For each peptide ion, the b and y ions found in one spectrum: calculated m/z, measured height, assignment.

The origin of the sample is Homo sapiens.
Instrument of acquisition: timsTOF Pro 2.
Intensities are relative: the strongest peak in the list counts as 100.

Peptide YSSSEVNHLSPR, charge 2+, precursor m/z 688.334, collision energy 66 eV
175.119 25 y1
251.103 33 b2
272.172 22 y2
338.135 13 b3
359.204 48 y3
472.288 27 y4
554.209 7 b5
609.347 50 y5
653.278 11 b6
723.390 100 y6
767.321 19 b7
822.458 20 y7
904.380 13 b8
951.501 32 y8
1017.464 3 b9
1038.533 19 y9
1104.496 8 b10
1125.565 15 y10
1212.597 36 y11

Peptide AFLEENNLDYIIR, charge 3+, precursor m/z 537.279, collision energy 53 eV
175.119 67 y1
219.113 90 b2
288.203 62 y2
401.287 100 y3
564.350 40 y4
590.282 60 b5
679.377 73 y5
792.461 46 y6
906.504 60 y7
1149.590 54 y9

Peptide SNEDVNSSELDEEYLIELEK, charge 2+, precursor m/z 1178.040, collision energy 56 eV
147.113 74 y1
202.082 51 b2
276.155 51 y2
446.152 100 b4
518.282 47 y4
545.220 46 b5
631.366 98 y5
744.450 54 y6
907.513 77 y7
1036.556 10 y8
1165.599 22 y9
1280.626 59 y10
1448.566 51 b13
1810.859 30 y15